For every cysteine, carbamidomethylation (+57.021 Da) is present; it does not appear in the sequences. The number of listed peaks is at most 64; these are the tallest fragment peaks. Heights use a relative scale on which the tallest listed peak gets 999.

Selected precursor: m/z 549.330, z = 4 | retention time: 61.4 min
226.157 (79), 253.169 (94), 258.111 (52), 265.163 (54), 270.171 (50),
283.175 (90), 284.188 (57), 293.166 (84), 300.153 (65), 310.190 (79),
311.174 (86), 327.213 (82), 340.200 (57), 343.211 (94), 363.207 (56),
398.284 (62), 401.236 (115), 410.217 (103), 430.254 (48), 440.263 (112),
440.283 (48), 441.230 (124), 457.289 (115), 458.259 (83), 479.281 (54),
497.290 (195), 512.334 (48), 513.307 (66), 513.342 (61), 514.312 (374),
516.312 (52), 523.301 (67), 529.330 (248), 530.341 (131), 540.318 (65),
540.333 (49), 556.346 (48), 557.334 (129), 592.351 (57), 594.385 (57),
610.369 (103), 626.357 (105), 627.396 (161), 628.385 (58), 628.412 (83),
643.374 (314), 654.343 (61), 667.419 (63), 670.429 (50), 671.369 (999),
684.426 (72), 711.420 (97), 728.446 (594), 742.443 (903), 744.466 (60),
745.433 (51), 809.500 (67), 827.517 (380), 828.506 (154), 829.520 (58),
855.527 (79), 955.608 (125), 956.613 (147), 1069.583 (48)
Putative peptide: MLRGVNVLADAVKVTLGPKGR (confidence 0.99)
Mods: none | Elemental formula: C96H172N30O26S | Share of listed intensity explained: 56% | Bond coverage: 10 of 20 | Observed mass: 2193.291 Da | Order not fixed by the main ion series: M1-R3, V5-N6, V7-D10, A11-V12, P18-R21
Fragment assignments: y4 at 457.29; y5 at 514.31; y6 at 627.40; y7 at 728.45; y8 at 827.52; y9 at 955.61; b3 at 401.24; b4 at 458.26; b6 at 671.37; b10 at 1069.58; b15^3 at 523.30; y3-NH3 at 343.21; y4-NH3 at 440.26; y5-NH3 at 497.29; y6-NH3 at 610.37; y7-NH3 at 711.42; y8-H2O at 809.50; b4-NH3 at 441.23; b6-NH3 at 654.34; a6 at 643.37; int. PK at 226.16; int. ADA at 258.11; int. GPK at 283.18; int. LRG at 327.21; int. GPKG at 340.20; y9 iso1 at 956.61

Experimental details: Cleavage enzyme: trypsin.